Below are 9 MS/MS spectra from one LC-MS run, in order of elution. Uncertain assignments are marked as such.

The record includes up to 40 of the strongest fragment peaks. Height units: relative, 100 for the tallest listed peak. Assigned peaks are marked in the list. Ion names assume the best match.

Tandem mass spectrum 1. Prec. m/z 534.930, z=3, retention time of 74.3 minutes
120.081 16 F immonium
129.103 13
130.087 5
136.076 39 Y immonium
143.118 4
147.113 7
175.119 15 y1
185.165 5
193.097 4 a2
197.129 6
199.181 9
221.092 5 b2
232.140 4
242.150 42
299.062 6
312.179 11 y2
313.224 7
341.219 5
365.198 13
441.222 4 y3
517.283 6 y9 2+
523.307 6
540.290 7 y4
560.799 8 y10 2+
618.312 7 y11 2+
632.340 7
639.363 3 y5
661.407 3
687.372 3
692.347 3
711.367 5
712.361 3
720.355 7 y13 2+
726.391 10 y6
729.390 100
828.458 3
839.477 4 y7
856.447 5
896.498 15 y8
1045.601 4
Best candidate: YGFN[+0.9840]SHGLSVVEHR
Estimated probability: 90%
Calculated monoisotopic mass: 1601.7587 Da; Matched intensity: 37%; Bond coverage: 13 of 13; Source protein: Dihydroorotate dehydrogenase (quinone), mitochondrial (DHODH, Q02127); Taxon: Homo sapiens
Further peaks fit a co-eluting peptide: GALVPSALEGR (2+), giving y2 232.140, b3 242.150, b4 341.219, y6 632.340, y7 729.390, y8 828.458

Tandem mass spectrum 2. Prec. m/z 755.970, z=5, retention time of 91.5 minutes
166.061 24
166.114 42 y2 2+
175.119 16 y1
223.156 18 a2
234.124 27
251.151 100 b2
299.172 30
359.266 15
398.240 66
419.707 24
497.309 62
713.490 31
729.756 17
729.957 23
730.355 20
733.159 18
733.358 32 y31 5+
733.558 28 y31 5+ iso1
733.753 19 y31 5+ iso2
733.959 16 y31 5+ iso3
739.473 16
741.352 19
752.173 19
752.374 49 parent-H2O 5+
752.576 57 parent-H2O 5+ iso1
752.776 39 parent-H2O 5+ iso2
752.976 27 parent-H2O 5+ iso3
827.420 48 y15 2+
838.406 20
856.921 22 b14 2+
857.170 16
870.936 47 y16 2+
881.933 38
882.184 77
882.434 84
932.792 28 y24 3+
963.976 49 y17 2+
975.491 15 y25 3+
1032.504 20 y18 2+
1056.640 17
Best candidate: LHTFESHKDEIFQ[+0.9840]VHWSPHNETILASSGTDRR
Estimated probability: 60%
Other possibilities: LHTFESHKDEIFQVHWSPHNETILASSGTDRR at M+1, probability 30%
A deamidated peptide is hard to tell from a heavier isotope of the unmodified one.
Source protein: Histone-binding protein RBBP7 (RBBP7, Q16576); Taxon: Homo sapiens

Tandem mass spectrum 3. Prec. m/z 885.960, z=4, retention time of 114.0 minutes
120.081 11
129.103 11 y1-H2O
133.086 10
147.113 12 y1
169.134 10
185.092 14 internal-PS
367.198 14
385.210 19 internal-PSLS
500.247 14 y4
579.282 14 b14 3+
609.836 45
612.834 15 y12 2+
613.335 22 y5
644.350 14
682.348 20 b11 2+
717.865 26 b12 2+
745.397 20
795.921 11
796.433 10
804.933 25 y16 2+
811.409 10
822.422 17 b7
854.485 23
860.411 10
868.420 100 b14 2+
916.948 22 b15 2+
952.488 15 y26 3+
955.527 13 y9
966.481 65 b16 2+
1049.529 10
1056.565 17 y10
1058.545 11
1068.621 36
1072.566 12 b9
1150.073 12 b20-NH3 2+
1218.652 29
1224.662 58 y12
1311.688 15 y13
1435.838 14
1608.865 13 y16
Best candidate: RENIATHHLYQAWDPVPSLSPATTGALISHEK at M+1
Estimated probability: 90%
Calculated monoisotopic mass: 3538.7957 Da; Matched intensity: 66%; Bond coverage: 15 of 31; Source protein: Huntingtin (HTT, P42858); Taxon: Homo sapiens

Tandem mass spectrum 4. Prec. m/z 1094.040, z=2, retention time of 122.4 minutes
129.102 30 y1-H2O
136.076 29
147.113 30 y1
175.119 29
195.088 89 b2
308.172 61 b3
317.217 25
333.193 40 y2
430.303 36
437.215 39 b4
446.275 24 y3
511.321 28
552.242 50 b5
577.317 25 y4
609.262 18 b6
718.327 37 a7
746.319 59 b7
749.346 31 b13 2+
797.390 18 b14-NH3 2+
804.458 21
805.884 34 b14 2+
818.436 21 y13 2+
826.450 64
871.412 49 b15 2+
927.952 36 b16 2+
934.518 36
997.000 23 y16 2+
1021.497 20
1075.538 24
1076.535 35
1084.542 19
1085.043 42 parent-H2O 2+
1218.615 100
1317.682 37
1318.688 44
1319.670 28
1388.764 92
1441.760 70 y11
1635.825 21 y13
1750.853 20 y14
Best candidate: GHLEN[+0.9840]GHPELFHQLMLWK
Estimated probability: 99%
Calculated monoisotopic mass: 2186.0731 Da; Matched intensity: 57%; Bond coverage: 11 of 17; Source protein: Gem-associated protein 5 (GEMIN5, Q8TEQ6); Taxon: Homo sapiens
Further peaks fit a co-eluting peptide: LTGSYNTMVGNNEGSMVLGLK (2+), giving y3 317.217, y4 430.303, y12 1218.615, y13 1317.682

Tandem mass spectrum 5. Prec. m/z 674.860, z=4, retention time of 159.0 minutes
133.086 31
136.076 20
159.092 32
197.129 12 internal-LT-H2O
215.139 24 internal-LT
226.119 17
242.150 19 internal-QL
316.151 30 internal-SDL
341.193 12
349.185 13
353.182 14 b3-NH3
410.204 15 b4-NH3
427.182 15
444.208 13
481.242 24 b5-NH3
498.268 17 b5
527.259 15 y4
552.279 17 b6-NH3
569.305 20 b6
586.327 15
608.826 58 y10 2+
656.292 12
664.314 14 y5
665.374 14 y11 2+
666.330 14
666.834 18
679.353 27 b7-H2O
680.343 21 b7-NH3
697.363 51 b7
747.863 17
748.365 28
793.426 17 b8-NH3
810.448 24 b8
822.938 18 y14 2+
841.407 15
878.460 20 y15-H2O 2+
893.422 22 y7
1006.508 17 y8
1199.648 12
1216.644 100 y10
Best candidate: QQLGAAQILQ[+0.9840]SDLLPILTQHHQDK
Estimated probability: 50%
Other possibilities: QQLGAAQILQSDLLPILTQHHQDK at M+1, probability 35%
Source protein: Protein timeless homolog (TIMELESS, Q9UNS1); Taxon: Homo sapiens

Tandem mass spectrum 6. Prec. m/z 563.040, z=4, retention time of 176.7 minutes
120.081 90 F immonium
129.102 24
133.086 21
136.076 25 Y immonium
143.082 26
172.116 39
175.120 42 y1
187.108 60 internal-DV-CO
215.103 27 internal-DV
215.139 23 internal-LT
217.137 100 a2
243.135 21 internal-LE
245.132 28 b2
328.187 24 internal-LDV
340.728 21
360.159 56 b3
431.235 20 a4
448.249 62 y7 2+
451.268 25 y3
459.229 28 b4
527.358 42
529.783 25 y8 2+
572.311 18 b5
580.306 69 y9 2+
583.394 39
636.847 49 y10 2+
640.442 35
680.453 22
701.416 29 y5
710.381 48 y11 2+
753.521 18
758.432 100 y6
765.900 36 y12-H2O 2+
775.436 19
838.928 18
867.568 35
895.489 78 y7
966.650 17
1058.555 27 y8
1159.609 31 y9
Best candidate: MLDVLEQ[+0.9840]FLTYHGHLYLR
Estimated probability: 50%
Other possibilities: MLDVLEQFLTYHGHLYLR at M+1, probability 45%
A deamidated peptide is hard to tell from a heavier isotope of the unmodified one.
Source protein: Helicase SRCAP (SRCAP, Q6ZRS2); Taxon: Homo sapiens

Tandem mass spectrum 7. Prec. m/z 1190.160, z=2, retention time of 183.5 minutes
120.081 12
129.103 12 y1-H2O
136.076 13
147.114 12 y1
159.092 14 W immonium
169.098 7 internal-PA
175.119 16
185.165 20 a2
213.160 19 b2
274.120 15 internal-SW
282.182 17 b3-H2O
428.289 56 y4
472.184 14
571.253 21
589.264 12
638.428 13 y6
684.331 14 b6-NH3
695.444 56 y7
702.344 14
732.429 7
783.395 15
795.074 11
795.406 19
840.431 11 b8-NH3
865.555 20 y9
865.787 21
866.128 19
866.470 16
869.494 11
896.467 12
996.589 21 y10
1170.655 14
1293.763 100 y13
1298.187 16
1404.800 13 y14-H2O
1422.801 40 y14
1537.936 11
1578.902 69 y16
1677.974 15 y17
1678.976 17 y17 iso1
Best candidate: IVSWSQVGVEPSIMGIGPIPAIK at M+1
Estimated probability: 75%
Other possibilities: IVSWSQ[+0.9840]VGVEPSIMGIGPIPAIK, probability 15%
A deamidated peptide is hard to tell from a heavier isotope of the unmodified one.
Source protein: Acetyl-CoA acetyltransferase, cytosolic (ACAT2, Q9BWD1); Taxon: Homo sapiens

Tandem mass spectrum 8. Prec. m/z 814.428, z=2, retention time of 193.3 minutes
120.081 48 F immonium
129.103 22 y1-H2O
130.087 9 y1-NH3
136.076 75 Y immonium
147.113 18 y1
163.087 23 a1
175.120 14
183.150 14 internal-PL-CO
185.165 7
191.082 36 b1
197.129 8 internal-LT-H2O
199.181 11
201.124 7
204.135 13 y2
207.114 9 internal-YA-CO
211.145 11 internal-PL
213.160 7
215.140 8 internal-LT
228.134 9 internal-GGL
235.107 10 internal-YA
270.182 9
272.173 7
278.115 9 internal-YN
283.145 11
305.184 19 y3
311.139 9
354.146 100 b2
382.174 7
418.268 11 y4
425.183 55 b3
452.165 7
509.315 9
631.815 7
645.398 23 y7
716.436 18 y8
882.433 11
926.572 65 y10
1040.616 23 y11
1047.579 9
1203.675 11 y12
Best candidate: [+43.0058]-FYAYNPLAGGLLTGK
Estimated probability: 99%
Calculated monoisotopic mass: 1626.8406 Da; Matched intensity: 83%; Bond coverage: 11 of 14

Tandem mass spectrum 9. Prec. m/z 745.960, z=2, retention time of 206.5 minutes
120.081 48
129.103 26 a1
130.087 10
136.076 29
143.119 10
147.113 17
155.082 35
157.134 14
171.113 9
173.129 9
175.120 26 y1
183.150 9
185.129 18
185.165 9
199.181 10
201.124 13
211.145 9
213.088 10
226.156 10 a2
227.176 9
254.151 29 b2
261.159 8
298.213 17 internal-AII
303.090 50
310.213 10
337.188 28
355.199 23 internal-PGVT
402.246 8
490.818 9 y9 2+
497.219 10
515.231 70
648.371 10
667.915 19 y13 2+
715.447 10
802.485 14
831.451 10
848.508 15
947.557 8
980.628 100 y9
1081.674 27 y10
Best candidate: [+43.0058]-IPGVTPAAIINLLR
Estimated probability: 90%
Calculated monoisotopic mass: 1489.8980 Da; Matched intensity: 35%; Bond coverage: 5 of 13; Source protein: 5-taurinomethyluridine-[tRNA] synthase subunit MTO1, mitochondrial (MTO1, Q9Y2Z2); Taxon: Homo sapiens

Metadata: Sample from Homo sapiens. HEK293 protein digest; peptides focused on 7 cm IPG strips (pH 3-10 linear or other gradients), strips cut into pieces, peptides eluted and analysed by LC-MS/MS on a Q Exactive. Recorded for this sample: run type: fraction series; strain: HEK293; material: cells; dose: 250 µg peptide; fraction: 05. The protease here was trypsin. The peptide ions were fragmented by HCD.